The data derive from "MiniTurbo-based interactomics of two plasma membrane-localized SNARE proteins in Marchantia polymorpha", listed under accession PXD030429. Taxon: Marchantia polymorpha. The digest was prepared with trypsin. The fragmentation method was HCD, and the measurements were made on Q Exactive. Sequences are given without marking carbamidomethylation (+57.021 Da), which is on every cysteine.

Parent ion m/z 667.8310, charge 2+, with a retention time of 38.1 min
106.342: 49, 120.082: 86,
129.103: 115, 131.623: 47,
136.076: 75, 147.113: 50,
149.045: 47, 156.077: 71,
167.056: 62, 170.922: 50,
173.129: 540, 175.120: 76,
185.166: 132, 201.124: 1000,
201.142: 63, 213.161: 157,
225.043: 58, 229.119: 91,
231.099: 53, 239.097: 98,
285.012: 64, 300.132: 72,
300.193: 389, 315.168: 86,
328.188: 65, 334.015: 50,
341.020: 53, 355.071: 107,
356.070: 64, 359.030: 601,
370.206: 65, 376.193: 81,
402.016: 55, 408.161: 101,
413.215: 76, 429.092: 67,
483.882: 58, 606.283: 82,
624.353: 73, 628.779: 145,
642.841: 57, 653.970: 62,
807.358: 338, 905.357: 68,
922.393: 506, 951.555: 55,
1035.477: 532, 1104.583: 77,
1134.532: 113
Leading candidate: SLVLDSNTEGGSR
Confidence in the match: confident, 99%
PTMs: none; Calculated mass: 1333.6474 Da; Bond coverage: 7 of 12; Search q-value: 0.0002; Precursor neutral mass: 1333.647 Da; Residues the ladder does not order: S1-L2, S6-N7, T8-E9, G10-S12
Fragment annotation:
ion	m/z
a2+	173.129
y1+	175.120
int(LV-CO)	185.166
b2+	201.124
int(LV)	213.161
int(LD)	229.119
int(TE)	231.099
b3+	300.193
int(VLD)	328.188
y4+	376.193
y6+	606.283
y8+	807.358
y9-NH3+	905.357
y9+	922.393
y10+	1035.477
y11+	1134.532